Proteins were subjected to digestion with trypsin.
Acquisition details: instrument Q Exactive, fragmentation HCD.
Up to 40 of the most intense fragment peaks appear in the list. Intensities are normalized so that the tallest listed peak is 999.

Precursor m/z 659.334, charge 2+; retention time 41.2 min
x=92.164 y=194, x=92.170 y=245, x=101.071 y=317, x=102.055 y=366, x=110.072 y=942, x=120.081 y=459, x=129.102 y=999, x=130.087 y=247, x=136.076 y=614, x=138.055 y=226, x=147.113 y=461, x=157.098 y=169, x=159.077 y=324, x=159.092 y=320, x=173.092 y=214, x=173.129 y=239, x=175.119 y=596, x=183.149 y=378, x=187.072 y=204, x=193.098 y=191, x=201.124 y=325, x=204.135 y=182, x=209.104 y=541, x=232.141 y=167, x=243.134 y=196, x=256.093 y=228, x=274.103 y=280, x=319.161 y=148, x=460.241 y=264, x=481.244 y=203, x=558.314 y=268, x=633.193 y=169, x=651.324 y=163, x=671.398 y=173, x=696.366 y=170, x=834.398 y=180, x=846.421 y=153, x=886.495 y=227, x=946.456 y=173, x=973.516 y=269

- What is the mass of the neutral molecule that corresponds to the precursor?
  Subtract 1.00728 from the m/z and multiply the result by 2: 1316.653 Da.

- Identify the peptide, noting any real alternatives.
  {"ASDASSQLFHVR": "near certain, 99%"}

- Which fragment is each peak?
  y1 +R 175.119
y4 +FHV 558.314
y5 +L 671.398
y7 +SQ 886.495
y8 +S 973.516
b2 +AS 159.077
b3 +D 274.103
b3-H2O 256.093
Imm-Q 101.071
Imm-H 110.072
Imm-F 120.081

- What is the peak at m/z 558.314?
  The peak at m/z 558.314 comes from y4, that is, the last 4 residues (FHVR), charge 1+.

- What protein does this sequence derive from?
  1-phosphatidylinositol 4,5-bisphosphate phosphodiesterase gamma-1 (Plcg1, Q62077), residues 1232 to 1243.